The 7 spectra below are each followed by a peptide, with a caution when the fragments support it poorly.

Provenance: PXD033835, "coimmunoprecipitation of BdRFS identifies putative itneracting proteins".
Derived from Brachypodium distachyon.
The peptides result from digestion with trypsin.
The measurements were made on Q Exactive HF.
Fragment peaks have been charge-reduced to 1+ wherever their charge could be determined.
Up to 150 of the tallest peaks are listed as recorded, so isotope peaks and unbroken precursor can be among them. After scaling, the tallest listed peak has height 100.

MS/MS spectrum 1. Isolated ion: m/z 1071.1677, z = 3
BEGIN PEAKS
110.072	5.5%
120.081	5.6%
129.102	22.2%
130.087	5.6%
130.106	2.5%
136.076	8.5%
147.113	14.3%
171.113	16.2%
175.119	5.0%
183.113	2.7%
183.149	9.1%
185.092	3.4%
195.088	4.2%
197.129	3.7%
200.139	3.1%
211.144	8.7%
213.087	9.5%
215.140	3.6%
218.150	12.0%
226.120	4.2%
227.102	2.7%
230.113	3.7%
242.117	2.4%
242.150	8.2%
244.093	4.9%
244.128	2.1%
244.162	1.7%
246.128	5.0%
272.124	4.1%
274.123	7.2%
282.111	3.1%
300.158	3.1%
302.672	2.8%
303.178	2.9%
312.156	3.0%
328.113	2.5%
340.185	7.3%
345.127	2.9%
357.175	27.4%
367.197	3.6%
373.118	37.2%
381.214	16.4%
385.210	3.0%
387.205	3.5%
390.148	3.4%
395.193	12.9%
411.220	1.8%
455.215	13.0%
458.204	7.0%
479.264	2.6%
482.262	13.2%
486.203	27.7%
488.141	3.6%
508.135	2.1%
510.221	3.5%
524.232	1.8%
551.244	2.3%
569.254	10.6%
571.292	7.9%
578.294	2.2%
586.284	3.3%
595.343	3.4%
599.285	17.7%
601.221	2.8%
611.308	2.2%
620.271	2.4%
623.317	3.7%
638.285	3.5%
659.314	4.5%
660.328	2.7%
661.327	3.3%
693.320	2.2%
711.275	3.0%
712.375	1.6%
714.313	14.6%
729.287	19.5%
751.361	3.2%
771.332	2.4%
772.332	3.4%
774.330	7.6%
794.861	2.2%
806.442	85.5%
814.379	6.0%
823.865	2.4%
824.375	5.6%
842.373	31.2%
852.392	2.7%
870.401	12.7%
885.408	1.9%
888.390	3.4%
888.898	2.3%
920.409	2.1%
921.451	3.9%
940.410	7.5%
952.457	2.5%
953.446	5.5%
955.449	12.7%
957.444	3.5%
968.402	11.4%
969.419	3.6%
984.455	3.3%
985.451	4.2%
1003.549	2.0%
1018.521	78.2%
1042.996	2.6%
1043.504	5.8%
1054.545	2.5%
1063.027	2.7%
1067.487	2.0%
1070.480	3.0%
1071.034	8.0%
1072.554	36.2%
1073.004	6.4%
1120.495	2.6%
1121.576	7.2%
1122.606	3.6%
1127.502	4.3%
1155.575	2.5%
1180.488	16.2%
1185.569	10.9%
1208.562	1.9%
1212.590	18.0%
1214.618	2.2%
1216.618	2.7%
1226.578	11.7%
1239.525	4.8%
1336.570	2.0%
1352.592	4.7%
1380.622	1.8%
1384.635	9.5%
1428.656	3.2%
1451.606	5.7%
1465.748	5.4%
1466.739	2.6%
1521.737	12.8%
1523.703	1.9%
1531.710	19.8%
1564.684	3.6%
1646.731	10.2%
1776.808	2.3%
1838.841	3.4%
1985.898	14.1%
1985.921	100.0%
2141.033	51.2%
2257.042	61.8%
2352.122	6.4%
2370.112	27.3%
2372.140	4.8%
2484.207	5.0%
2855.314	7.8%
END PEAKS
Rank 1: LGADPDC[Carbamidomethyl]ILN[Deamidated]GVPLEDFGDGHPDPNLTYAK
Estimated confidence: almost certain
Calculated mass: 3210.4816 Da | Bond coverage: 23 of 29 | Taxon: Brachypodium distachyon
Matched peaks: 110.072 immonium H; 120.081 immonium F; 129.102 y1-H2O; 130.087 y1-NH3; 130.106 y1-H2O isotope; 136.076 immonium Y; 147.113 y1; 171.113 b2; 183.149 int PL-CO; 185.092 int DP-CO; 195.088 int GH; 197.129 int VP; 200.139 y2-H2O; 211.144 int PL; 213.087 int DP; 215.140 int LT; 218.150 y2; 242.150 b3; 244.093 int GAD; 246.128 int C[Carbamidomethyl]I-CO; 272.124 int N[Deamidated]GV; 274.123 int C[Carbamidomethyl]I; 328.113 int DPD; 340.185 int PLE; 357.175 b4; 373.118 int PDC[Carbamidomethyl]; 381.214 y3; 385.210 int LN[Deamidated]GV; 387.205 int C[Carbamidomethyl]IL; 455.215 int PLED; 482.262 y4; 486.203 int PDC[Carbamidomethyl]I; 488.141 int DPDC[Carbamidomethyl]; 551.244 b6-H2O; 569.254 b6; 578.294 y10++; 595.343 y5; 599.285 int PDC[Carbamidomethyl]IL; 711.275 b7-H2O; 714.313 int PDC[Carbamidomethyl]ILN[Deamidated]; 729.287 b7; 806.442 y7; 814.379 a8; 823.865 y15++; 824.375 b8-H2O; 842.373 b8; 888.390 y16++; 888.898 y16++ isotope; 921.451 y8; 955.449 b9; 984.455 y18-H2O++; 1018.521 y9; 1042.996 y19++; 1043.504 y19++ isotope; 1120.495 y21-NH3++; 1127.502 b11; 1155.575 y10; 1185.569 y22++; 1208.562 b12-H2O; 1212.590 y11; 1226.578 b12; 1384.635 y13; 1531.710 y14; 1646.731 y15; 1985.921 y18; 2257.042 y21; 2352.122 y22-H2O; 2370.112 y22; 2855.314 y26

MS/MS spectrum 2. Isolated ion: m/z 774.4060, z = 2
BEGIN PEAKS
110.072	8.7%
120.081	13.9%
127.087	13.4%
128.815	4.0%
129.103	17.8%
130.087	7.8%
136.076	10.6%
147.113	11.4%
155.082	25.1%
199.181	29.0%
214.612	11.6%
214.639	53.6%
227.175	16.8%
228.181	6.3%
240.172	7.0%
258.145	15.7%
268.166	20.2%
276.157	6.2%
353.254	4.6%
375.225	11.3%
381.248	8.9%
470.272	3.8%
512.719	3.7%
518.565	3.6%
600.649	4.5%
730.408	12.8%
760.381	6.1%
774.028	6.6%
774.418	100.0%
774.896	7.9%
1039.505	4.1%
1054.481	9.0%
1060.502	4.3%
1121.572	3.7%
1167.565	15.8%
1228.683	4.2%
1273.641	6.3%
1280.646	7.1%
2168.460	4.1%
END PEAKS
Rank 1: GPILLEDYHLVEK, carrying a sodium ion in place of a proton (+21.982 Da) at an undetermined site
Estimated confidence: highly likely
Taxon: Brachypodium distachyon
Matched peaks: 110.072 immonium H; 127.087 a2; 129.103 y1-H2O; 130.087 y1-NH3; 136.076 immonium Y; 147.113 y1; 155.082 b2; 199.181 int IL-CO; 227.175 int IL; 228.181 int IL isotope; 240.172 a3; 258.145 y2-H2O; 268.166 b3; 276.157 y2; 353.254 a4; 375.225 y3; 381.248 b4; 760.381 b7; 1054.481 y8; 1060.502 b9; 1167.565 y9; 1280.646 y10

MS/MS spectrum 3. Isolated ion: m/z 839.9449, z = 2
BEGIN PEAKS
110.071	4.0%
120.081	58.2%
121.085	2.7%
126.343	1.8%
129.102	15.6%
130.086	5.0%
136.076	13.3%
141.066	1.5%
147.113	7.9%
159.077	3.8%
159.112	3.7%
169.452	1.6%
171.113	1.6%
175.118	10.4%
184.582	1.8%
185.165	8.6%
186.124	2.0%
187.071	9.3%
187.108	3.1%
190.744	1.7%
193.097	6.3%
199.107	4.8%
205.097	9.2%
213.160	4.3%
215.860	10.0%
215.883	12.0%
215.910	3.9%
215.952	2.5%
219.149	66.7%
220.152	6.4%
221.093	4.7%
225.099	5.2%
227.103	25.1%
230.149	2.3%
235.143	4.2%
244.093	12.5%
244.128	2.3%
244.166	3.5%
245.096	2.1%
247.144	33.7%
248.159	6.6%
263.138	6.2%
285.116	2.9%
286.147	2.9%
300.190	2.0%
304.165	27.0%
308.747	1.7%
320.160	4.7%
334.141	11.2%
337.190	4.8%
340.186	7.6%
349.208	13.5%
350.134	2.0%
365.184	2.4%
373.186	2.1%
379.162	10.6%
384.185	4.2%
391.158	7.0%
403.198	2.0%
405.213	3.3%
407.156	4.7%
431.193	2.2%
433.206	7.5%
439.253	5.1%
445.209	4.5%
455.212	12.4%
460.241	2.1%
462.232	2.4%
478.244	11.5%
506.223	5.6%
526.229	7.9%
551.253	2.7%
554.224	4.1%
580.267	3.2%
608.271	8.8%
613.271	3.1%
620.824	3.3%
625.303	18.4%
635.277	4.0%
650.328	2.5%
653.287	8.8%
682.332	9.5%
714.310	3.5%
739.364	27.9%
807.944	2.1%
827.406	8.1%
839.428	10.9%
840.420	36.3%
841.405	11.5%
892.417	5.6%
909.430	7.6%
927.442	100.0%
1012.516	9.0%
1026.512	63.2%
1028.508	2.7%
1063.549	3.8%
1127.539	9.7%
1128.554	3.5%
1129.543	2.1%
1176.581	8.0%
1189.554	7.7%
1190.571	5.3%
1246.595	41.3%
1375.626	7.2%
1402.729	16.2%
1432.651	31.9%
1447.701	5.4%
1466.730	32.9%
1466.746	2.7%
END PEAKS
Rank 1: VLPELN[Deamidated]GKLTGM[Oxidation]SFR
Estimated confidence: about even
Matched peaks: 120.081 immonium F; 121.085 immonium F isotope; 175.118 y1; 185.165 a2; 213.160 b2; 439.253 b4; 478.244 y8++; 613.271 y5; 620.824 y11++; 650.328 b6-NH3; 714.310 y6; 807.944 parent-CH4SO++; 827.406 y7; 1012.516 y9; 1063.549 y10-CH4SO; 1127.539 y10; 1402.729 y13-CH4SO; 1466.730 y13

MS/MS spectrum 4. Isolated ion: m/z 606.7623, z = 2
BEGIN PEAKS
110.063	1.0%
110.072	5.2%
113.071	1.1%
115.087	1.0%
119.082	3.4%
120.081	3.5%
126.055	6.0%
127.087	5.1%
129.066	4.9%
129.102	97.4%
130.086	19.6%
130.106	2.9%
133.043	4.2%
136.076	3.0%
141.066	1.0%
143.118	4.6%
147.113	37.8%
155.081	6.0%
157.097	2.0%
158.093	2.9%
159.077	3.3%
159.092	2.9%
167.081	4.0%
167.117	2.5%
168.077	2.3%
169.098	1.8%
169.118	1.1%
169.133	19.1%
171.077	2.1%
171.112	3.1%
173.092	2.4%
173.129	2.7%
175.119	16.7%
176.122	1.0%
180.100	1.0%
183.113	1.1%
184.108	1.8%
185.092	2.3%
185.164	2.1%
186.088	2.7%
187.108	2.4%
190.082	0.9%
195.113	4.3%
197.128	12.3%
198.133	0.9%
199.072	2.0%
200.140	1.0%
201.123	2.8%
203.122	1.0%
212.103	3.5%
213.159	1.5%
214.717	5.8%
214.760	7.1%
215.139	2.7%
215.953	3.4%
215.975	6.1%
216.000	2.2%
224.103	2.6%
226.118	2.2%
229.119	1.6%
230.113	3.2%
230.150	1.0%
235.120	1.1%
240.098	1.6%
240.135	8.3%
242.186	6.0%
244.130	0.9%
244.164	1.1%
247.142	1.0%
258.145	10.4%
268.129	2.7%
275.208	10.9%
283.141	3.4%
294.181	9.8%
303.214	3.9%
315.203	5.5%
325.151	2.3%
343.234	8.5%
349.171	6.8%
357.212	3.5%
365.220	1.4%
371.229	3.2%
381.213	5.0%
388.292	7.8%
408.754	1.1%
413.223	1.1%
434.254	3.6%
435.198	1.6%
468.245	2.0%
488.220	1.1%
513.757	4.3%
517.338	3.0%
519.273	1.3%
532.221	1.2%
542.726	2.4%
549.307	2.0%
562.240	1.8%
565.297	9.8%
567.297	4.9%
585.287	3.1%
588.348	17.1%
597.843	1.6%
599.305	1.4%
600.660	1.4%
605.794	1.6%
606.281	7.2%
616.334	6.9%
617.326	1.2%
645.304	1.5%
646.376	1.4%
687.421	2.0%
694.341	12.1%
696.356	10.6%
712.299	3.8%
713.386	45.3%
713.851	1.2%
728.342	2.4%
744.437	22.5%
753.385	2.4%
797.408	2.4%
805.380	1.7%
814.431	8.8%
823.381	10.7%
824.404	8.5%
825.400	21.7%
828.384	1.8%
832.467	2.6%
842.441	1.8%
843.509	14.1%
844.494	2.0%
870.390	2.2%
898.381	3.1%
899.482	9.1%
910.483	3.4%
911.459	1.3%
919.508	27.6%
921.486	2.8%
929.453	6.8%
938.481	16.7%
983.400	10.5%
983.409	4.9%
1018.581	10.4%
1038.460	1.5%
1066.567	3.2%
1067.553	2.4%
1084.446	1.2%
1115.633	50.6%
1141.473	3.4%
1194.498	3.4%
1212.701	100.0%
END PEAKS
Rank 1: AGTC[Carbamidomethyl]EEMMKR
Estimated confidence: highly likely
Calculated mass: 1211.5097 Da | Bond coverage: 9 of 9
Matched peaks: 129.066 b2; 133.043 immonium C(cam); 158.093 y1-NH3; 175.119 y1; 176.122 y1 isotope; 212.103 b3-H2O; 230.113 b3; 303.214 y2; 434.254 y3; 542.726 y8++; 562.240 y9-H2O++; 565.297 y4; 694.341 y5; 805.380 y6-H2O; 823.381 y6; 983.409 y7; 1084.446 y8; 1141.473 y9

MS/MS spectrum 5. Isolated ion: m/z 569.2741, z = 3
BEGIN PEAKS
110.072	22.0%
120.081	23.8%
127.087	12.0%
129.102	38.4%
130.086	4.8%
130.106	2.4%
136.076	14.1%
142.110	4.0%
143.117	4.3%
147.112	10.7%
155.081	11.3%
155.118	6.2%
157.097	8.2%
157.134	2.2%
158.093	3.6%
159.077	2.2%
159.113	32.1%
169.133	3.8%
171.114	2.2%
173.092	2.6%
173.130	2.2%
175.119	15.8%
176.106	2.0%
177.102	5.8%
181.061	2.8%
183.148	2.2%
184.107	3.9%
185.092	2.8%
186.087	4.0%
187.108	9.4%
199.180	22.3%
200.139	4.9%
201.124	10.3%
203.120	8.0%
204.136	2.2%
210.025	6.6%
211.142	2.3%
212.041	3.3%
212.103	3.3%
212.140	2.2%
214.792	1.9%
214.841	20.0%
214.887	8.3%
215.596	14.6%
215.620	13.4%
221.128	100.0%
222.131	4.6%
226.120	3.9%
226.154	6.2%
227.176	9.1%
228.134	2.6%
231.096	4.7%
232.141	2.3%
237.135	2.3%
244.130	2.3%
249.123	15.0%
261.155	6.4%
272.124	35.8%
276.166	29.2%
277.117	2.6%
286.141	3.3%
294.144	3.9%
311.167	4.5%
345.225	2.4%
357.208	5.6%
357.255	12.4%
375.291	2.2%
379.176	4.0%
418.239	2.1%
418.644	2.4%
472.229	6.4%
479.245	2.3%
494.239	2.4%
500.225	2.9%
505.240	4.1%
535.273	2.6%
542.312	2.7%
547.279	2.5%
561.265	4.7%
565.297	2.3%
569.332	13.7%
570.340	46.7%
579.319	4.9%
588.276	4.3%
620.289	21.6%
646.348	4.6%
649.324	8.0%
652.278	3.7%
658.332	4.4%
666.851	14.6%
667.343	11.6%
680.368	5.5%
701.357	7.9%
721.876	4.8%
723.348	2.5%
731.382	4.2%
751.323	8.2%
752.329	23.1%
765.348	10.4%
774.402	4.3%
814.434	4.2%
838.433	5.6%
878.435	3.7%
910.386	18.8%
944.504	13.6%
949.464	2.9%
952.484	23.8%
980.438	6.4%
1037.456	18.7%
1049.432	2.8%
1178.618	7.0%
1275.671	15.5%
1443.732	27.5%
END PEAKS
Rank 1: NPVHN[Deamidated]GHALLM[Oxidation]NDTR
Estimated confidence: more likely than not
Matched peaks: 110.072 immonium H; 158.093 y1-NH3; 175.119 y1; 184.107 a2; 212.103 b2; 276.166 y2; 294.144 b3-NH3; 311.167 b3; 379.176 b7++; 505.240 y4; 588.276 y5-CH4SO; 620.289 b6; 652.278 y5; 701.357 y6-CH4SO; 765.348 y6; 878.435 y7; 949.464 y8

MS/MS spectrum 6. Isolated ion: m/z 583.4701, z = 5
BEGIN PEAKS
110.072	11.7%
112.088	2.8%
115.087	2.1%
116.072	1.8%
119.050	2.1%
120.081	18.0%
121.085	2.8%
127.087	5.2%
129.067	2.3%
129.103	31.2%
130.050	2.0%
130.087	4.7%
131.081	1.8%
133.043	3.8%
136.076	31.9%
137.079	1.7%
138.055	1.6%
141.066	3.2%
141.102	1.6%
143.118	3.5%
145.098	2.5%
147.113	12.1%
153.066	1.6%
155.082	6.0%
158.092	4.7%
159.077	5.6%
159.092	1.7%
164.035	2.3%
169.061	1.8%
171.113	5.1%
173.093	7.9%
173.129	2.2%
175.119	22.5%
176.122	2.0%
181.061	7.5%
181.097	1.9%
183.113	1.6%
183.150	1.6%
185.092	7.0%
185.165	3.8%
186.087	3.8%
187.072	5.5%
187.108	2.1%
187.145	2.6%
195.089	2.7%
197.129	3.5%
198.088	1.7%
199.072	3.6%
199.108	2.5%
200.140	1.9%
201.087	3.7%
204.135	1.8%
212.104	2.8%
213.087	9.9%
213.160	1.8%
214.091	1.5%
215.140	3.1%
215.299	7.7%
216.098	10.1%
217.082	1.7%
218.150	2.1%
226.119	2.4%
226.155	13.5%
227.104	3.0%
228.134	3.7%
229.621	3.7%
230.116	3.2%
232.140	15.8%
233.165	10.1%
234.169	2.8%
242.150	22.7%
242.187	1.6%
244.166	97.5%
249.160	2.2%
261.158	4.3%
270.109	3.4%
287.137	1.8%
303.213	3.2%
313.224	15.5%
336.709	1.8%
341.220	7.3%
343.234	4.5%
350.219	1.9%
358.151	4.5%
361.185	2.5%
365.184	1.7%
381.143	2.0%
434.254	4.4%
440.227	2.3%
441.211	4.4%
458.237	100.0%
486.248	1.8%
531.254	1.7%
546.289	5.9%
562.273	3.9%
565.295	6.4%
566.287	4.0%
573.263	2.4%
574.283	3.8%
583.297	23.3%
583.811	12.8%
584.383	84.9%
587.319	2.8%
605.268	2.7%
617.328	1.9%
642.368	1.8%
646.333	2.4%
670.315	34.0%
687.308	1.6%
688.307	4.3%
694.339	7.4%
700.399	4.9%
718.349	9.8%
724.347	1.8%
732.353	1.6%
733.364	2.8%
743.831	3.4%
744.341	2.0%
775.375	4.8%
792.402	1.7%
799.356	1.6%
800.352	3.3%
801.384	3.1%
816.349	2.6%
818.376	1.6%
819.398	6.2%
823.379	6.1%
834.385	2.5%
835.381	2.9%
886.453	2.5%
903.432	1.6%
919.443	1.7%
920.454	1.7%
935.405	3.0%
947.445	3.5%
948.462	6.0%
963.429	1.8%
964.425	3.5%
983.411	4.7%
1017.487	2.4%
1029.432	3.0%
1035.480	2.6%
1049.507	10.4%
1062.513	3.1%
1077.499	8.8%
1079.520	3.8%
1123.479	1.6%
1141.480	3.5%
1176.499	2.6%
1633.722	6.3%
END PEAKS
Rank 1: SQAETGEIKGHYLN[Deamidated]ATAGTC[Carbamidomethyl]EEMMKR
Estimated confidence: about even
Also possible: SQAETGEIKGHYLNATAGTC[Carbamidomethyl]EEMMKR isolated at M+1 - less likely
Matched peaks, assuming the first: 110.072 immonium H; 112.088 immonium R-NH3; 133.043 immonium C(cam); 136.076 immonium Y; 137.079 immonium Y isotope; 158.092 y1-NH3; 175.119 y1; 176.122 y1 isotope; 198.088 b2-H2O; 199.072 b2-NH3; 216.098 b2; 270.109 b3-NH3; 287.137 b3; 303.213 y2; 434.254 y3; 565.295 y4; 694.339 y5; 823.379 y6; 983.411 y7; 1123.479 y9-H2O; 1141.480 y9

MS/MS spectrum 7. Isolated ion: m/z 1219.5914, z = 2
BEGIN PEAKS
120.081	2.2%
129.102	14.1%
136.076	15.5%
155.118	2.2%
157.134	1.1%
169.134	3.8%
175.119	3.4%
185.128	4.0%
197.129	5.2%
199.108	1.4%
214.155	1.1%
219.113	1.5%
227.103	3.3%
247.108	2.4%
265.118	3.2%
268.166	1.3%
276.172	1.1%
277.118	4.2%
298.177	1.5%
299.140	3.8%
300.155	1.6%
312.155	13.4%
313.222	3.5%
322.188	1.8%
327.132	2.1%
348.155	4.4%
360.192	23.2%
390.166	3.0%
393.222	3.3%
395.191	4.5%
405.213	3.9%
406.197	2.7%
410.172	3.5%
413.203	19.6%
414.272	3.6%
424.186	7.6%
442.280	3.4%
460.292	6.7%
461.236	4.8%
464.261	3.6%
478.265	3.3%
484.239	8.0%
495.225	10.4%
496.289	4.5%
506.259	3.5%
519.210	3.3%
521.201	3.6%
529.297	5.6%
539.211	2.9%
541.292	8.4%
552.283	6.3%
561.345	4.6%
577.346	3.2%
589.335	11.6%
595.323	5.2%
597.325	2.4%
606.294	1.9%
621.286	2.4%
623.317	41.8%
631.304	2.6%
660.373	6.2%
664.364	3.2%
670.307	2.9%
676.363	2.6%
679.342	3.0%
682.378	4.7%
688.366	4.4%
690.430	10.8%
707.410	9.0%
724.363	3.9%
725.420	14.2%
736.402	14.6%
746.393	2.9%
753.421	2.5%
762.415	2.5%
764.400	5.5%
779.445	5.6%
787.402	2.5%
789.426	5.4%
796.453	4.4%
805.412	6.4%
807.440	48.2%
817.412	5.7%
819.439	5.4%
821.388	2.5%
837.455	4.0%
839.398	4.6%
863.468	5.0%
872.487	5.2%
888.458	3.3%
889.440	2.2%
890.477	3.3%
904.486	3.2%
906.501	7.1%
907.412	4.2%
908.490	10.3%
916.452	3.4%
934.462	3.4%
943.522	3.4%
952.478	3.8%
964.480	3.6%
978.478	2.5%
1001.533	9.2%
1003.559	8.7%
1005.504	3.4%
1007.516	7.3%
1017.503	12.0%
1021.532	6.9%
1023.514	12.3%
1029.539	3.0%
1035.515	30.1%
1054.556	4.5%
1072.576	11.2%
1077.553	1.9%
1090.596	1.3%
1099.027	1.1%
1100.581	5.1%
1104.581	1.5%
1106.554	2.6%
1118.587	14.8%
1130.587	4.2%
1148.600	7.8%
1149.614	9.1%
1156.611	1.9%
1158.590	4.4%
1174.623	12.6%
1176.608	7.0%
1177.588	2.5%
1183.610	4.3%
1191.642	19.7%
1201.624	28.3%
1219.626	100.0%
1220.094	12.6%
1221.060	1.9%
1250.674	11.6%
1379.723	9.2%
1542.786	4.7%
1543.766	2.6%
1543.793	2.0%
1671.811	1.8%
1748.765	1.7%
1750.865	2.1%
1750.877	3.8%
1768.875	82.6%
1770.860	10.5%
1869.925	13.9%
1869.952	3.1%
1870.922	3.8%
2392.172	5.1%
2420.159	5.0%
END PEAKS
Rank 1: LTYYT[Formyl]PEYETKDTDILAAFR
Estimated confidence: more likely than not
Matched peaks: 120.081 immonium F; 136.076 immonium Y; 175.119 y1; 197.129 b2-H2O; 322.188 y2; 360.192 b3-H2O; 390.166 int YT[Formyl]P; 393.222 y3; 464.261 y4; 519.210 int YT[Formyl]PE; 577.346 y5; 670.307 b5; 690.430 y6; 906.501 y8; 1021.532 y9; 1149.614 y10; 1250.674 y11; 1379.723 y12; 1542.786 y13; 1543.793 y13 isotope; 1671.811 y14; 1748.765 b14; 1750.877 y15-H2O; 1768.875 y15